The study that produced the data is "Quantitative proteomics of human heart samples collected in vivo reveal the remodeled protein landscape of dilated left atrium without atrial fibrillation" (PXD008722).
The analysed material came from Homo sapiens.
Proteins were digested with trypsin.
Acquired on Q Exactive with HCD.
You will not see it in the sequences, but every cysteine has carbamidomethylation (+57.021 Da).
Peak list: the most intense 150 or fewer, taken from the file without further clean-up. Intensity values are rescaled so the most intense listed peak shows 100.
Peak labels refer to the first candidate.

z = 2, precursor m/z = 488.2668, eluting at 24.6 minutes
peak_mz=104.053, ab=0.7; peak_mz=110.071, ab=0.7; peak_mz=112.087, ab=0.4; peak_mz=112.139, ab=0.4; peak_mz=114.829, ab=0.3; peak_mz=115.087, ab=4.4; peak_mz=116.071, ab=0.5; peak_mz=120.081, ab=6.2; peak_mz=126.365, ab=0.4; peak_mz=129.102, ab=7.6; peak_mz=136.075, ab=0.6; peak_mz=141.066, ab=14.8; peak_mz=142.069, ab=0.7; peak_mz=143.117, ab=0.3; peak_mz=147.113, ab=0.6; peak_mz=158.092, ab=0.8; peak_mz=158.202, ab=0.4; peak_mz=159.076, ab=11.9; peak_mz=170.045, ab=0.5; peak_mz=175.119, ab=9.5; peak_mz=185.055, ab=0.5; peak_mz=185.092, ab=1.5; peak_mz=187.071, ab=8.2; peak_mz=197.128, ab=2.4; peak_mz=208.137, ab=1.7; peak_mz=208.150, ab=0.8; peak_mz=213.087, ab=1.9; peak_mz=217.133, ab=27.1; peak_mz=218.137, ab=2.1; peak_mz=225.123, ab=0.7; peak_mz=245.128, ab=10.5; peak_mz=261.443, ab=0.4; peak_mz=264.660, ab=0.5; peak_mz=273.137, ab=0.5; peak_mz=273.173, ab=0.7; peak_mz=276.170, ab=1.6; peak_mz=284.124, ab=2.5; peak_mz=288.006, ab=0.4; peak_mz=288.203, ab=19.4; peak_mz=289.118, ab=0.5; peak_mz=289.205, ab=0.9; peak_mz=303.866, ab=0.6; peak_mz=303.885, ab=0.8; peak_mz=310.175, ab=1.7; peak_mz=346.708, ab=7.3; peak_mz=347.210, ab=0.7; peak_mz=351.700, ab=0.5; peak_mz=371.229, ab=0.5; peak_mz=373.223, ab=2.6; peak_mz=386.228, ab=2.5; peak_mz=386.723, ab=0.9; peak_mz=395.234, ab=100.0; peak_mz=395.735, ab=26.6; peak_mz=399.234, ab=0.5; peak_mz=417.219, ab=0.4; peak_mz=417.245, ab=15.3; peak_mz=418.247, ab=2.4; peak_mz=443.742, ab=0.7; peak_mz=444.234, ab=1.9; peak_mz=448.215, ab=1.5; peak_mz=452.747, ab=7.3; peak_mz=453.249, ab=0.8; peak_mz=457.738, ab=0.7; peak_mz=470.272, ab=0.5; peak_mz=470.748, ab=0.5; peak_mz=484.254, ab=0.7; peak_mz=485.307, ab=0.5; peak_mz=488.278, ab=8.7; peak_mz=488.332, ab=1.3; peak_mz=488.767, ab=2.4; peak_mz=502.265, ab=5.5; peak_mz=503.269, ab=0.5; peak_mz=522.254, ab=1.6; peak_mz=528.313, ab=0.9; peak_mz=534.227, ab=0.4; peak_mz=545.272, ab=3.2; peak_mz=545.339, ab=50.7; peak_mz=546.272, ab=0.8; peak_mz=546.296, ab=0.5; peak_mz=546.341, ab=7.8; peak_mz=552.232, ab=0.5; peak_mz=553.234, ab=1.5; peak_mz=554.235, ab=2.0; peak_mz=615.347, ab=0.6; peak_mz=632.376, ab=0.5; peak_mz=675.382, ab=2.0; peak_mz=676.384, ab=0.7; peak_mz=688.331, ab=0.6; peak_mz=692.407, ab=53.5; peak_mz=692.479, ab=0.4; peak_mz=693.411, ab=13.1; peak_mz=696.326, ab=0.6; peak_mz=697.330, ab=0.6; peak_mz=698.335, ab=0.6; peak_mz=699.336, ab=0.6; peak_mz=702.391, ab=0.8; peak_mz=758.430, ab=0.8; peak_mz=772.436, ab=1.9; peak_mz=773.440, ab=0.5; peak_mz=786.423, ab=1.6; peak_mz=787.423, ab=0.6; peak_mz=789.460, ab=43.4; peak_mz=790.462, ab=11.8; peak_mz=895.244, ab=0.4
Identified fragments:
  175.12 y1
  288.20 y2
  417.25 y3
  545.34 y4
  273.17 y4 2+
  692.41 y5
  346.71 y5 2+
  789.46 y6
  395.23 y6 2+
  452.75 y7 2+
  187.07 b2
  284.12 b3
  688.33 b6
  158.09 y1-NH3
  399.23 y3-H2O
  528.31 y4-NH3
  264.66 y4-NH3 2+
  675.38 y5-NH3
  772.44 y6-NH3
  386.23 y6-H2O 2+
  386.72 y6-NH3 2+
  443.74 y7-H2O 2+
  444.23 y7-NH3 2+
  159.08 a2
  185.09 int. DP-CO
  213.09 int. DP
  217.13 int. PF-CO
  245.13 int. PF
  276.17 int. FK
  371.23 int. KEL
  373.22 int. PFK
  502.27 int. PFKE
  615.35 int. PFKEL
  112.09 immonium R-NH3
  120.08 immonium F
  218.14 int. PF-CO 13C
  289.21 y2 13C
  347.21 y5 2+ 13C
  395.74 y6 2+ 13C
  418.25 y3 13C
  453.25 y7 2+ 13C
  503.27 int. PFKE 13C
  546.34 y4 13C
  676.38 y5-NH3 13C
  693.41 y5 13C
  773.44 y6-NH3 13C
  790.46 y6 13C
Interpretation: ADPFKELR
ID confidence: 0.99
Lower-ranked matches: -
PTMs: none
Formula: C44H70N12O13
Monoisotopic mass: 974.5185 Da
Error: +0.5 ppm
Explained intensity: 85%
Measured neutral mass: 974.519 Da